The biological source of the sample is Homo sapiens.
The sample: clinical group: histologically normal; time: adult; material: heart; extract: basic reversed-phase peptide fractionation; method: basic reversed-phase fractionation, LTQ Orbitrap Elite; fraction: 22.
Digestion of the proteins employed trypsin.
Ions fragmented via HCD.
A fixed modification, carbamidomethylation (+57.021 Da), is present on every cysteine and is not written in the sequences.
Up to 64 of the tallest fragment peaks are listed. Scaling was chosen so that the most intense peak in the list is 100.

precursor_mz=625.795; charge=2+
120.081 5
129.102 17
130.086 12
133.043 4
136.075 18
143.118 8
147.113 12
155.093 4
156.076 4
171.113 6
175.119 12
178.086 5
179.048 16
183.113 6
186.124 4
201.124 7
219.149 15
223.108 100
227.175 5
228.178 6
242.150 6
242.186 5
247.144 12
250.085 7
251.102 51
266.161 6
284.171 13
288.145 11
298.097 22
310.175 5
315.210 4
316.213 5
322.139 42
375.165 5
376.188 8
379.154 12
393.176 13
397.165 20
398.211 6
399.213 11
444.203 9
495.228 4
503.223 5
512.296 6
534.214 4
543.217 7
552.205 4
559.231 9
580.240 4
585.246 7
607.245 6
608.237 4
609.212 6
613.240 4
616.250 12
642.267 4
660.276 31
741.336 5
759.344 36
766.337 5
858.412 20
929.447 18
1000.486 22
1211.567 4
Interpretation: SYAAVVTN(deam)CHK (near certain)
PTMs: deamidation on N8 | Calculated monoisotopic mass: 1249.5761 Da | Matched intensity: 66% | Cleavages seen: 9 of 10 | From protein: Titin (TTN, Q8WZ42)
Interpreted peaks: y1-H2O 129.102; y1-NH3 130.086; imm(C(cam)) 133.043; imm(Y) 136.075; int AV-CO 143.118; y1 147.113; int AV 171.113; int VT-H2O 183.113; int VT 201.124; a2 223.108; int AAV 242.150; b2 251.102; y2-H2O 266.161; y2 284.171; int CH 298.097; b3 322.139; b4-H2O 375.165; b4 393.176; y3 444.203; y4 559.231; y5-H2O 642.267; y5 660.276; y6-H2O 741.336; y6 759.344; y7 858.412; y8 929.447; y9 1000.486